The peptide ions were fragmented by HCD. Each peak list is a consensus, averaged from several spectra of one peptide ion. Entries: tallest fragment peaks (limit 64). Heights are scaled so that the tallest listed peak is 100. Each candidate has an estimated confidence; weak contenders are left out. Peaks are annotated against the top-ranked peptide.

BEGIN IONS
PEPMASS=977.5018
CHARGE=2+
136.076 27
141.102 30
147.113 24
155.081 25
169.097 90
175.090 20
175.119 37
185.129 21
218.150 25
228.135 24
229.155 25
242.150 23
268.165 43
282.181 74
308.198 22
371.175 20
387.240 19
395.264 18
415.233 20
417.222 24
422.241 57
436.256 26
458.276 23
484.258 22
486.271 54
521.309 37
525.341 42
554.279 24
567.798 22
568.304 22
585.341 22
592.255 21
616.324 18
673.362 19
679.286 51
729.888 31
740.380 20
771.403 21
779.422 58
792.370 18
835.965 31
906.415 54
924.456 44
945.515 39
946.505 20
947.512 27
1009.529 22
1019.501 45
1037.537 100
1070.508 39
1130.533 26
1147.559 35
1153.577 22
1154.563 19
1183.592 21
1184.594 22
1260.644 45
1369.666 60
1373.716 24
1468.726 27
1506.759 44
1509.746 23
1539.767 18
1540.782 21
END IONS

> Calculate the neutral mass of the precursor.
The value is 1952.989 Da, the product of (m/z − 1.00728) and 2.

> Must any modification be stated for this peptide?
Yes, report carbamidomethylation on C11.

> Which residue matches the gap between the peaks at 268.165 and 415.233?
Between the peaks lies a gap of 147.068, matching phenylalanine (F), for which the residue mass is 147.068.

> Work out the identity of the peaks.
175.119 (y1+ +R), 417.222 (y4+ +GAN), 554.279 (y5+ +H), 740.380 (y7+ +SV), 1070.508 (y10+ +AC(cam)V), 1183.592 (y11+ +I), 1369.666 (y13+ +GE), 1468.726 (y14+ +V), 1539.767 (y15+ +A), 155.081 (b2+ +PG), 268.165 (b3+ +L), 415.233 (b4+ +F), 486.271 (b5+ +A), 585.341 (b6+ +V), 771.403 (b8+ +GE), 387.240 (a4+), 458.276 (a5+), 228.135 (int. AVG), 1184.594 (y11+ iso1), 1540.782 (y15+ iso1)

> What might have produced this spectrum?
PGLFAVGEIAC(cam)VSVHGANR
Estimated confidence: 0.99
Runners-up: nothing close

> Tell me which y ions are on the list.
y1, y4, y5, y7, y10, y11, y13, y14 and y15.